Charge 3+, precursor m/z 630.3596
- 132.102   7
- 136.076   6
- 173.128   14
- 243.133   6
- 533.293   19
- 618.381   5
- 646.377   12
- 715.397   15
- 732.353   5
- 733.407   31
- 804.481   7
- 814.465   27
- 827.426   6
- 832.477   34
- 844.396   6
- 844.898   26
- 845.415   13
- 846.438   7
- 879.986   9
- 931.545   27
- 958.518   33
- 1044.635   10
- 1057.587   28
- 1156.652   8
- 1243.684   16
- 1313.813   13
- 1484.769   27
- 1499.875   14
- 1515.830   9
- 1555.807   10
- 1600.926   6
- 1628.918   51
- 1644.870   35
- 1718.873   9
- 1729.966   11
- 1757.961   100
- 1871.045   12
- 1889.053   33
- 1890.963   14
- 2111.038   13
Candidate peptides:
* APRAHLSVVLLRGEEEL: 0.99
Chemical formula: C83H141N25O25; Calculated monoisotopic mass: 1888.0530 Da; Precursor mass error: +2.1 ppm; Backbone bonds with an ion: 11 of 16; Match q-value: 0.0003; Stretches of unproven order: A1-H5, G13-E14
Interpreted peaks:
- 132.102   7 (y(1))
- 136.076   6 (?)
- 173.128   14 (?)
- 243.133   6 (y(2)-H2O)
- 533.293   19 (b(5))
- 618.381   5 (a(6))
- 646.377   12 (b(6))
- 715.397   15 (b(7)-H2O)
- 732.353   5 (y(6))
- 733.407   31 (b(7))
- 804.481   7 (a(8))
- 814.465   27 (b(8)-H2O)
- 827.426   6 (y(7)-H2O)
- 832.477   34 (b(8))
- 844.396   6 (?)
- 844.898   26 (?)
- 845.415   13 (?)
- 846.438   7 (?)
- 879.986   9 (?)
- 931.545   27 (b(9))
- 958.518   33 (y(8))
- 1044.635   10 (b(10))
- 1057.587   28 (y(9))
- 1156.652   8 (y(10))
- 1243.684   16 (y(11))
- 1313.813   13 (b(12))
- 1484.769   27 (?)
- 1499.875   14 (b(14))
- 1515.830   9 (?)
- 1555.807   10 (?)
- 1600.926   6 (a(15))
- 1628.918   51 (b(15))
- 1644.870   35 (?)
- 1718.873   9 (?)
- 1729.966   11 (a(16))
- 1757.961   100 (b(16))
- 1871.045   12 (?)
- 1889.053   33 (precursor)
- 1890.963   14 (?)
- 2111.038   13 (?)

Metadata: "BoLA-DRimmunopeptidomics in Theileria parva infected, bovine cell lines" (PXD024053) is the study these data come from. Species: Bos taurus. Immunopeptidomics of Theileria parva-infected bovine lymphocyte cell lines with defined BoLA genotypes, to identify parasite peptides presented by BoLA-I and BoLA-DR as candidate T-cell antigens. These runs hold BoLA-DR (ILA-21) eluted peptides from individual cell lines, split into pooled odd and even HPLC fractions. Was there a digestion step? No, the peptides were measured without protease treatment.